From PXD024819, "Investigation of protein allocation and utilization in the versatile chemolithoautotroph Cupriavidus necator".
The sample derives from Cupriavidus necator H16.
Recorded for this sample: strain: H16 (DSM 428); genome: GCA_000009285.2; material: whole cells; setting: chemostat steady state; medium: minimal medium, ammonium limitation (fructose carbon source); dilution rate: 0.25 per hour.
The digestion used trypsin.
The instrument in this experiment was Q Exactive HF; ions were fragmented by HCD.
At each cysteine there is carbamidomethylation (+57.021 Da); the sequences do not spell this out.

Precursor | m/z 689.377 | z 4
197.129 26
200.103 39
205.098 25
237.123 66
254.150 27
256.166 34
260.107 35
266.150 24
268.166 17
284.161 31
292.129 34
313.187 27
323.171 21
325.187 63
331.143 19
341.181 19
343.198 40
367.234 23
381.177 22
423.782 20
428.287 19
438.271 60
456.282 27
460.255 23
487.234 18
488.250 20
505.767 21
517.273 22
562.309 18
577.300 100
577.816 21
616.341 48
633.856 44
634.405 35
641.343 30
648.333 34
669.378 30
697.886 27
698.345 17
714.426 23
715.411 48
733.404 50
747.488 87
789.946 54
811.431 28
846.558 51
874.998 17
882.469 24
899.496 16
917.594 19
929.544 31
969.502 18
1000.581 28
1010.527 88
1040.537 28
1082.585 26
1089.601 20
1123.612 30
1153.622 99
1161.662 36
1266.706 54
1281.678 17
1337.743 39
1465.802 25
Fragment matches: 197.129 (int PV); 200.103 (int AQ); 205.098 (int GF); 237.123 (y2); 256.166 (b3); 260.107 (int MQ); 266.150 (int PVS-H2O); 268.166 (int APV); 284.161 (int PVS); 292.129 (int SGF); 313.187 (int IAQ); 325.187 (b4-H2O); 331.143 (int MQA); 341.181 (int PVSG); 343.198 (b4); 381.177 (y4); 428.287 (a5); 438.271 (b5-H2O); 456.282 (b5); 488.250 (int PVSGF); 577.300 (y6); 633.856 (b12++); 648.333 (y7); 669.378 (b13++); 698.345 (int PSRDEL); 733.404 (b14++); 789.946 (b15++); 874.998 (b17++); 1040.537 (b10); 1089.601 (b21++); 1153.622 (b11); 1266.706 (b12); 1337.743 (b13); 1465.802 (b14)
Peptide matches:
- ALASIPSRDELIAQLLGVMQAPVSGFA (prob. 0.50)
- ALASIPSRDELLAQLLGVMQAPVSGFA (prob. 0.50)
These differ only by I and L, which have the same mass.
Neutral mass: 2753.479 Da